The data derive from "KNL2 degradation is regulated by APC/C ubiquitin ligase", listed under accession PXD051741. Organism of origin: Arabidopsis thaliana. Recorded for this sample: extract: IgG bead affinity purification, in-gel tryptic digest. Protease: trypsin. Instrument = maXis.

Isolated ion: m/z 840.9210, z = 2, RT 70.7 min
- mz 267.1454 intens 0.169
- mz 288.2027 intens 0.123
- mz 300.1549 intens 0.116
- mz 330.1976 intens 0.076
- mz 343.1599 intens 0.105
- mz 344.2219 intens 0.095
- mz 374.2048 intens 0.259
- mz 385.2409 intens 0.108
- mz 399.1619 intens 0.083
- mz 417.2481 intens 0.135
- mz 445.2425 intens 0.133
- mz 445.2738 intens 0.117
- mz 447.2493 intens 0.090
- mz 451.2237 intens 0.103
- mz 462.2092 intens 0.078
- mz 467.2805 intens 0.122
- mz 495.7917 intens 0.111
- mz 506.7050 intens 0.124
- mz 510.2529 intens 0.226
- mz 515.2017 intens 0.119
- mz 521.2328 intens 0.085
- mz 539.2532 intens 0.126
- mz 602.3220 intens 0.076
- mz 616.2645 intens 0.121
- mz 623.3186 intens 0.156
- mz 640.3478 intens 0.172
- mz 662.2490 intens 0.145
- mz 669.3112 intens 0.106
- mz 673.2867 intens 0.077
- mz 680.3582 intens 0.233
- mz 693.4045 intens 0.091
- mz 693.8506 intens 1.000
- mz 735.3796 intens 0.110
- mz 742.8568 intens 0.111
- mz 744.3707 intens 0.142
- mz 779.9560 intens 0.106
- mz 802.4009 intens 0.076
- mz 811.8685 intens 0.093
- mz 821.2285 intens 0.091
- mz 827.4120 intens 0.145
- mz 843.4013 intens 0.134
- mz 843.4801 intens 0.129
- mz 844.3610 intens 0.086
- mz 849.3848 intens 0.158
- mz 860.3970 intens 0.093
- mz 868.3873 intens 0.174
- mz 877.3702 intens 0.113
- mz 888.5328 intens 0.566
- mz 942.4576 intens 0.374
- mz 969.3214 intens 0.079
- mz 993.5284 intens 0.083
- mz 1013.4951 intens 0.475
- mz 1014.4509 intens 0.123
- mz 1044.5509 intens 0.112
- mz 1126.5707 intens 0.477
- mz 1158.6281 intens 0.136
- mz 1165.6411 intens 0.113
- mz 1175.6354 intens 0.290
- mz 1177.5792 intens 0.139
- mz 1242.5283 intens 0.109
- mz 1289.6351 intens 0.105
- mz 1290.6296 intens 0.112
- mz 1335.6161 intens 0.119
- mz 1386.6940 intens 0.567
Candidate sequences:
1. FFPYLADFGLAEYK, probability 0.99
Modified residues: none; Precursor mass error: +2.3 ppm; Share of listed intensity explained: 40%; Bond coverage: 7 of 13; Order not fixed by the main ion series: D7-F8, G9-L10, A11-K14
Labelled peaks: 510.2529 = y_4+; 680.3582 = y_6+ +GL; 942.4576 = y_8+ +DF; 1013.4951 = y_9+ +A; 1126.5707 = y_10+ +L; 1289.6351 = y_11+ +Y; 1386.6940 = y_12+ +P; 693.8506 = y_12++; 267.1454 = a_2+; 300.1549 = internal-LAD; 374.2048 = internal-PYL; 445.2425 = internal-PYLA; 1290.6296 = y_11+ M+1